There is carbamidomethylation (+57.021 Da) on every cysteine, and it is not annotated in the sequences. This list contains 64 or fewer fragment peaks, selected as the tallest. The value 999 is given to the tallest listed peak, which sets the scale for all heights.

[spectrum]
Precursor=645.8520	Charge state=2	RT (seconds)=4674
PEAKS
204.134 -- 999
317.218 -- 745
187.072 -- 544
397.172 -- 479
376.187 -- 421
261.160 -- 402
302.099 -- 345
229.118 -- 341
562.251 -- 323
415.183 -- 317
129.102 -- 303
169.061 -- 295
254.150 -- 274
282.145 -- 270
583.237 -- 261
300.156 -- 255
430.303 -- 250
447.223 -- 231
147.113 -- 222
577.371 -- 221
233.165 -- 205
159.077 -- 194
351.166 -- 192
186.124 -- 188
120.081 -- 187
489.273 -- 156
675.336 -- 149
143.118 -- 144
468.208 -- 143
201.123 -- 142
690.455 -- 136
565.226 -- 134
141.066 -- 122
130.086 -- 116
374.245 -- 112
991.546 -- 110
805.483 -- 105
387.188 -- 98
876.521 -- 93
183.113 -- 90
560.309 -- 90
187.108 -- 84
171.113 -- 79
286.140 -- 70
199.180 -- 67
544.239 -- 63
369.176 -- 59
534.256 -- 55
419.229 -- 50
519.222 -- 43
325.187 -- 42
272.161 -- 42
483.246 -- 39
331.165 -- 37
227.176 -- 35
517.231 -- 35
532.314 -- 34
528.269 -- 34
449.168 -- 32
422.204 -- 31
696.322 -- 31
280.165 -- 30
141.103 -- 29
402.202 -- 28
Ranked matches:
1. EGLDADIFIIGK (99%)
Theoretical neutral mass: 1289.6867 Da
Bond coverage: 10 of 11
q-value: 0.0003
Protein: Antigen, putative (TDE_2699, Q73J77)
Residues: 88-99
Precursor neutral mass: 1289.689 Da
Order not fixed by the main ion series: E1-G2
Ion assignments: 147.113 (y1) | 204.134 (y2) | 317.218 (y3) | 430.303 (y4) | 577.371 (y5) | 690.455 (y6) | 805.483 (y7) | 876.521 (y8) | 991.546 (y9) | 187.072 (b2) | 300.156 (b3) | 415.183 (b4) | 129.102 (y1-H2O) | 130.086 (y1-NH3) | 186.124 (y2-H2O) | 187.108 (y2-NH3) | 169.061 (b2-H2O) | 282.145 (b3-H2O) | 397.172 (b4-H2O) | 468.208 (b5-H2O) | 583.237 (b6-H2O) | 696.322 (b7-H2O) | 159.077 (a2) | 272.161 (a3) | 387.188 (a4) | 143.118 (internal-GL-CO) | 171.113 (internal-GL) | 199.180 (internal-II-CO) | 201.123 (internal-LD-CO) | 227.176 (internal-II) | 229.118 (internal-LD) | 233.165 (internal-IF-CO) | 261.160 (internal-IF) | 286.140 (internal-GLD) | 302.099 (internal-DAD) | 374.245 (internal-IFI) | 376.187 (internal-DIF) | 447.223 (internal-ADIF) | 489.273 (internal-DIFI) | 120.081 (imm. F)

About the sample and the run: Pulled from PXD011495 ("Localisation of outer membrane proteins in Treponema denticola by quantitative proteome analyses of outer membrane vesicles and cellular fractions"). Species of origin: Treponema denticola ATCC 35405. Protein digestion was performed with trypsin. MS instrument: Q Exactive | fragmentation: HCD.